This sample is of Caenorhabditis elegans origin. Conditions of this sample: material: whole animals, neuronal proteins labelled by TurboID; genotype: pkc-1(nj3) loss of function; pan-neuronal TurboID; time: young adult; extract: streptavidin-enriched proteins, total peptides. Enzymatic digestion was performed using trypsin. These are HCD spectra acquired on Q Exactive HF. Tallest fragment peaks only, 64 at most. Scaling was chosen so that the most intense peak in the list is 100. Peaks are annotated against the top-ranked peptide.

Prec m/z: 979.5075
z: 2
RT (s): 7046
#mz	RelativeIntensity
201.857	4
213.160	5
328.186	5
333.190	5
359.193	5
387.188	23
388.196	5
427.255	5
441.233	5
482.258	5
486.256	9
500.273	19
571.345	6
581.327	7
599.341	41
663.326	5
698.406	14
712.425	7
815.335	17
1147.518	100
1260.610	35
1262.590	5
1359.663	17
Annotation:
mz,ion
333.190,y2+
663.326,y5+
1147.518,y10+
1260.610,y11+
1359.663,y12+
387.188,b4+
486.256,b5+
599.341,b6+
698.406,b7+
581.327,b6-H2O+
359.193,a4+
571.345,a6+
213.160,internal VL
328.186,internal DVL
427.255,internal DVLV
Top hit: VATDVLVLPSGNEC(+57.02)AVWK
Match probability: 0.90
Chemical formula: C87H140N22O27S; Mass error: +1.3 ppm; Explained intensity: 81%; Cleavages seen: 7 of 17; Protein: LEM protein 2 (lem-2, Q9XTB5); Protein's organism: Caenorhabditis elegans